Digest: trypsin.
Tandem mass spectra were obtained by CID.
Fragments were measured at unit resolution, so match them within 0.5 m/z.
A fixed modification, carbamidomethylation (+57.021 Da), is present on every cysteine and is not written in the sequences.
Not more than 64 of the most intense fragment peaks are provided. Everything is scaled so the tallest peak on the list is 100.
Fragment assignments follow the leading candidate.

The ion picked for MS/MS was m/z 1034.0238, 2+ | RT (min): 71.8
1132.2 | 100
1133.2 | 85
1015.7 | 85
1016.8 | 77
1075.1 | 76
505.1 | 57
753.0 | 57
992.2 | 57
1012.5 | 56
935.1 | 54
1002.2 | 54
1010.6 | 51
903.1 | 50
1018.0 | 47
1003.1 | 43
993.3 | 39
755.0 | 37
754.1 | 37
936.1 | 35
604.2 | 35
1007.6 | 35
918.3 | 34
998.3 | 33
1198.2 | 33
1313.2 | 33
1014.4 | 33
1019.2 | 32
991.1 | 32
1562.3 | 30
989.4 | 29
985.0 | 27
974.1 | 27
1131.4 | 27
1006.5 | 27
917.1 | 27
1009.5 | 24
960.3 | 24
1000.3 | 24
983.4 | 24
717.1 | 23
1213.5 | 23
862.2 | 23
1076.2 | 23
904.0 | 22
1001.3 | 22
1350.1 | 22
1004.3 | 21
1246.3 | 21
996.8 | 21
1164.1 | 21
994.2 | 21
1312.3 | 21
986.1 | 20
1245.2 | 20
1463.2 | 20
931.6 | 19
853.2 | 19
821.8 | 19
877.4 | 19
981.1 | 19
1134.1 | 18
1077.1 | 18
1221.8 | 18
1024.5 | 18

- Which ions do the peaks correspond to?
  y4 at 505.1 | y5 at 604.2 | y6 at 717.1 | y14 2+ at 753.0 | y8 at 903.1 | y8 isotope at 904.0 | b8-H2O at 917.1 | b8 at 935.1 | b8 isotope at 936.1 | b9-H2O at 974.1 | b9 at 992.2 | b9 isotope at 993.3 | y18 2+ at 998.3 | y9-H2O at 1000.3 | y10 at 1075.1 | y10 isotope at 1076.2 | y11 at 1132.2 | y11 isotope at 1133.2 | b11 at 1164.1 | y12 at 1245.2 | b14 at 1463.2 | b15 at 1562.3

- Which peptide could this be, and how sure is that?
  ATLYLEMLGGDGEIVETQK, probability 99%

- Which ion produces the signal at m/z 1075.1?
  The peak at m/z 1075.1 comes from y10, that is, the last 10 residues (GDGEIVETQK), charge 1+.

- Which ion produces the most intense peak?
  It is y11 at m/z 1132.2: the last 11 residues (GGDGEIVETQK), charge 1+.

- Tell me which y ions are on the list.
  y4, y5, y6, y8, y10, y11, y12, y14 and y18.

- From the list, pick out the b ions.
  b8, b9, b11, b14 and b15.